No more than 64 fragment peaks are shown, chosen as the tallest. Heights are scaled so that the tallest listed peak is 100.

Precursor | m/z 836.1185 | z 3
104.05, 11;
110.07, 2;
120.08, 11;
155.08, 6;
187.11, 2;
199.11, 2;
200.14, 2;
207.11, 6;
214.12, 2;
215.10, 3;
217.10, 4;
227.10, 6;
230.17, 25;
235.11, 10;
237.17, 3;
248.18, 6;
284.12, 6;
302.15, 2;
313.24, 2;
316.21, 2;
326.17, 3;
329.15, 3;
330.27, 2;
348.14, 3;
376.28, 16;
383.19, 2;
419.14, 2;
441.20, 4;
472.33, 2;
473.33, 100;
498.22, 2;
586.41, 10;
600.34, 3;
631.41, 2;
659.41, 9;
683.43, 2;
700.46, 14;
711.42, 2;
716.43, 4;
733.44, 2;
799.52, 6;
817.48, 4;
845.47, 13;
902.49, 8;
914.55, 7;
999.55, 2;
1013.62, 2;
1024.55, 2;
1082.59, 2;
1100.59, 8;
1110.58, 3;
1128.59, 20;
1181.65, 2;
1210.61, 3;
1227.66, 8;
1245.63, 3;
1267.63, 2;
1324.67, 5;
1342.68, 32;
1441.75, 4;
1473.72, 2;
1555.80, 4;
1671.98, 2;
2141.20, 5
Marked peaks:
- y1, 376.28
- y2, 473.33
- y2²⁺, 237.17
- y3, 586.41
- y4, 700.46
- y5, 799.52
- y6, 914.55
- y7, 1013.62
- y16, 2141.20
- b2, 235.11
- b7, 1024.55
- b9, 1210.61
- b10, 1267.63
- y4-NH3, 683.43
- b2-H2O, 217.10
- b3-H2O, 348.14
- a2, 207.11
- internal-PG, 155.08
- internal-VD-CO, 187.11
- internal-PE-CO, 199.11
- internal-VN, 214.12
- internal-VD, 215.10
- internal-PE, 227.10
- internal-EGP, 284.12
- internal-PGF, 302.15
- internal-PEV, 326.17
- internal-DVN, 329.15
- internal-GPEV, 383.19
- internal-PEVD, 441.20
- internal-PGFK[+229.1629], 659.41
- internal-PGFK[+229.1629]G, 716.43
- internal-PGFK[+229.1629]GE, 845.47
- immonium M, 104.05
- immonium F, 120.08
- cleaved tag, 230.17
Proposed peptide: FSMPGFK[+229.1629]GEGPEVDVNLPK[+229.1629] [0.99]
PTMs: a TMT 6/10/11-plex tag on K7 and a TMT 6/10/11-plex tag on K19; Formula: C109[13C]8H182N24[15N]2O32S; Intensity explained: 68%; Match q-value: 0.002; Taxon: Homo sapiens; Stretches of unproven order: F1-S2, P4-K7, G8-E9, P11-E12

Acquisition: The sample material stems from Homo sapiens. Protease for the digest: trypsin. The mass spectrometer used for acquisition was Q Exactive HF-X. Note that fragments of known charge are reported as if singly charged.